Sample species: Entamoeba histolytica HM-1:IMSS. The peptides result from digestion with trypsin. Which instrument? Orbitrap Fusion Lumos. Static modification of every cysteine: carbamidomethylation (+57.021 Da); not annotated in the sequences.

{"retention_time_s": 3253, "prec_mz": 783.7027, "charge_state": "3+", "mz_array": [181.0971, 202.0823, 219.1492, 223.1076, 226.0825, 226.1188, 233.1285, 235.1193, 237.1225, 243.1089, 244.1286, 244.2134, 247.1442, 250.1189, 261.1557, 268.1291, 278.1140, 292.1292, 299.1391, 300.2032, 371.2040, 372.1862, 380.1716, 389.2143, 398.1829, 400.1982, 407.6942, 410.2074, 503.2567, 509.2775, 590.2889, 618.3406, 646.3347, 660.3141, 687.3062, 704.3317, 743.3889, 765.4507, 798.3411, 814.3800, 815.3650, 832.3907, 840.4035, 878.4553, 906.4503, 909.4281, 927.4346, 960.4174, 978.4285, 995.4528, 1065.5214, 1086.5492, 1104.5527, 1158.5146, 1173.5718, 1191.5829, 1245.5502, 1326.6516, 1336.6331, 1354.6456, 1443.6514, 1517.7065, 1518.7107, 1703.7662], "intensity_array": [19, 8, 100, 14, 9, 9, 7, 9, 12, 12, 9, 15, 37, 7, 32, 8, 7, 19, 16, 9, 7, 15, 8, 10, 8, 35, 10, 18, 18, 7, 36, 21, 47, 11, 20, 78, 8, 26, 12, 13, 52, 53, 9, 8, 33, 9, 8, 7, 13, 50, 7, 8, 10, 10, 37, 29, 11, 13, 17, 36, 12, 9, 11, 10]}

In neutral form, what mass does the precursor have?
Applying (m/z − 1.00728) × 3 yields 2348.086 Da.

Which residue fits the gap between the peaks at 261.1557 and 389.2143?
Delta = 128.0586; match: glutamine (Q) (residue mass 128.0586).

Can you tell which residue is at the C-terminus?
Lysine, written K.

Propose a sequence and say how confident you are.
FVYVHPYPTSYYQNSNQNK 99%

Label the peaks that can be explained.
  202.0823 int NS
  219.1492 a2
  235.1193 int HP
  243.1089 int QN
  244.1286 y2-NH3
  247.1442 b2
  261.1557 y2
  292.1292 int YQ
  371.2040 y3-H2O
  372.1862 y3-NH3
  389.2143 y3
  398.1829 int HPY
  400.1982 int YVH
  407.6942 y7-H2O 2+
  410.2074 b3
  503.2567 y4
  509.2775 b4
  590.2889 y5
  618.3406 a5
  646.3347 b5
  687.3062 y6-NH3
  704.3317 y6
  743.3889 b6
  814.3800 y7-H2O
  815.3650 y7-NH3
  832.3907 y7
  878.4553 a7
  906.4503 b7
  978.4285 y8-NH3
  995.4528 y8
  1086.5492 b9-H2O
  1104.5527 b9
  1158.5146 y9
  1173.5718 b10-H2O
  1191.5829 b10
  1245.5502 y10
  1326.6516 a11
  1336.6331 b11-H2O
  1354.6456 b11
  1443.6514 y12
  1517.7065 b12
  1518.7107 b12 isotope
  1703.7662 y14

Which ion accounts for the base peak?
Ion: a2. m/z: 219.1492. Corresponds to the first 2 residues (FV), charge 1+, minus CO.

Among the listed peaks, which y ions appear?
y2, y3, y4, y5, y6, y7, y8, y9, y10, y12 and y14.